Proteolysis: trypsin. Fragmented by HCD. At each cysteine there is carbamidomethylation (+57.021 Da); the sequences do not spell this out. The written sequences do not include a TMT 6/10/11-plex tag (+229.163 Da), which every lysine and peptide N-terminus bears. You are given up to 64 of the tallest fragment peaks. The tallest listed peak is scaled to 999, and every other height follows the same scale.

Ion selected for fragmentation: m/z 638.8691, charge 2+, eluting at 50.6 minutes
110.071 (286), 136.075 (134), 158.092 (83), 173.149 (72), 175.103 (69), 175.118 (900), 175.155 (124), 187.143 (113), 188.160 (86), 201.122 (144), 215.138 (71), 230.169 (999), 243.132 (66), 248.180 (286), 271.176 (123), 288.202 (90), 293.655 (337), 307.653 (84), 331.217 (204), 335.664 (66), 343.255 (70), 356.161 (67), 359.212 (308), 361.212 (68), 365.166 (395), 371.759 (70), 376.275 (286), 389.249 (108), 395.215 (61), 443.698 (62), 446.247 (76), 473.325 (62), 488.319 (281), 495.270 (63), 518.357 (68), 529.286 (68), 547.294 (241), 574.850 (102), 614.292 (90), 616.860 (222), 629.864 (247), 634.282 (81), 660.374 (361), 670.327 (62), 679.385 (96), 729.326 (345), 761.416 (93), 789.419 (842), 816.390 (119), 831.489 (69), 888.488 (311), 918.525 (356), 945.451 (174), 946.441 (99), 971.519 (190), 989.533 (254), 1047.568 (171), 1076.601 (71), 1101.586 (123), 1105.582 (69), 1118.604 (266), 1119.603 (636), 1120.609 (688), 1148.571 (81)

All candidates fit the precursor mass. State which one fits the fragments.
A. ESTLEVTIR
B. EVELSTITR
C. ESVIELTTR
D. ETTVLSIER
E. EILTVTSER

Candidate A. The number of matched b and y ions is 13 for A, 5 for B, 5 for C, 4 for D and 3 for E.

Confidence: very high
Explained peaks:
  158.09 y1-NH3
  175.12 y1
  230.17 cleaved tag
  271.18 y2-NH3
  288.20 y2
  331.22 a1
  359.21 b1
  389.25 y3
  446.25 b2
  488.32 y4
  529.29 b3-H2O
  547.29 b3
  629.86 prec-H2O++
  660.37 b4
  789.42 b5
  831.49 y7
  888.49 b6
  918.53 y8
  971.52 b7-H2O
  989.53 b7